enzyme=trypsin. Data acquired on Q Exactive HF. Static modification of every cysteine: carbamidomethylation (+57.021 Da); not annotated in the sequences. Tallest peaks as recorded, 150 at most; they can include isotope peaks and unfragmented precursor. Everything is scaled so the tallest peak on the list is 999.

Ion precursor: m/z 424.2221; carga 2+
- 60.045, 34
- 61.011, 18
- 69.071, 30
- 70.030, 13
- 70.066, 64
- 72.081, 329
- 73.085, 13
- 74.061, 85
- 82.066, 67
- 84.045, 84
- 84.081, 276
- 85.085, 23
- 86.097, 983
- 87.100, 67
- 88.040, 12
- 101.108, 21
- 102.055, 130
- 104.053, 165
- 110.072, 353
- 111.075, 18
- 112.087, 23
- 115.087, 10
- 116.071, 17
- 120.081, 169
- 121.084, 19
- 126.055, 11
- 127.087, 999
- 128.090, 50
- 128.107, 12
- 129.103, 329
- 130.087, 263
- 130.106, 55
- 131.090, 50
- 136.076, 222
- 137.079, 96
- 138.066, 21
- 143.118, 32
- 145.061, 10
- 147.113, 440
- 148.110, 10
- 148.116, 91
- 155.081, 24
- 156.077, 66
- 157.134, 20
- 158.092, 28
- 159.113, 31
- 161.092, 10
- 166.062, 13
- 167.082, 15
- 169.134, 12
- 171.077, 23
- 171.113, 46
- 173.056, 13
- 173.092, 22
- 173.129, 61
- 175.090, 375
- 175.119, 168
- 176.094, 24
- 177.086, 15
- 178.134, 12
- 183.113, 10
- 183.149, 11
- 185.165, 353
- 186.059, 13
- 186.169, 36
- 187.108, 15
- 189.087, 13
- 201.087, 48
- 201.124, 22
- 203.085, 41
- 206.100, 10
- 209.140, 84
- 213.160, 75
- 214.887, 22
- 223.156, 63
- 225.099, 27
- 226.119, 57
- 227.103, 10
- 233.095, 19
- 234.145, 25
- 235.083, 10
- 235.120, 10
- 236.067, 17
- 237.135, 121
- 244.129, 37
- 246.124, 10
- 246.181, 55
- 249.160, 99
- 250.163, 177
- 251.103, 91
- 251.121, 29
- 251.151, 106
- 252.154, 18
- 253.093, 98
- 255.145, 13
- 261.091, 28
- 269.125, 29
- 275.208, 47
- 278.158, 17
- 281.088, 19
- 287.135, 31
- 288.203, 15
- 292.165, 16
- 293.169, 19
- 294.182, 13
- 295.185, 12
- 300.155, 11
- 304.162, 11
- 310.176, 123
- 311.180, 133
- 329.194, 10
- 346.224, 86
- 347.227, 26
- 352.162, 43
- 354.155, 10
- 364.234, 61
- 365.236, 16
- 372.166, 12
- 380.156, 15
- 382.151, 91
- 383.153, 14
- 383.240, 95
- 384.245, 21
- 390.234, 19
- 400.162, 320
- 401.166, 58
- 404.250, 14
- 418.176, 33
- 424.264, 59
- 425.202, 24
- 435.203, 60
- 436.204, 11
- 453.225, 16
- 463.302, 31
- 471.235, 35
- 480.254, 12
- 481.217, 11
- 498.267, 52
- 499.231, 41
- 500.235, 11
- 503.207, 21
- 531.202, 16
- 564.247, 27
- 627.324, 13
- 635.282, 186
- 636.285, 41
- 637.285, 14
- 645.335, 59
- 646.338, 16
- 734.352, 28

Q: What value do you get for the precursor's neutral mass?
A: A neutral mass of 846.430 Da follows from (m/z − 1.00728) × 2.

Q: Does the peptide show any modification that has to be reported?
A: No.

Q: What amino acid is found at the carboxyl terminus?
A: It is arginine (R).

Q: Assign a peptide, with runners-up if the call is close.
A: IVAEMER (firm)

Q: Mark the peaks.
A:
y1	175.119
y2	304.162
y3	435.203
y4	564.247
y5	635.282
y6	734.352
b2	213.160
y1-NH3	158.092
y2-NH3	287.135
y3-NH3	418.176
a2	185.165
internal VAE	300.155
Imm-V	72.081
Imm-E-H2O	84.045
Imm-L/I	86.097
Imm-E	102.055
Imm-M	104.053
Imm-R-NH3	112.087
Imm-V iso1	73.085
Imm-L/I iso1	87.100
a2 iso1	186.169
y3 iso1	436.204
y5 iso1	636.285
y5 iso2	637.285

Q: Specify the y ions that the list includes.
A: y1, y2, y3, y4, y5 and y6.

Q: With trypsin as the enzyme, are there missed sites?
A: Missed sites: 0.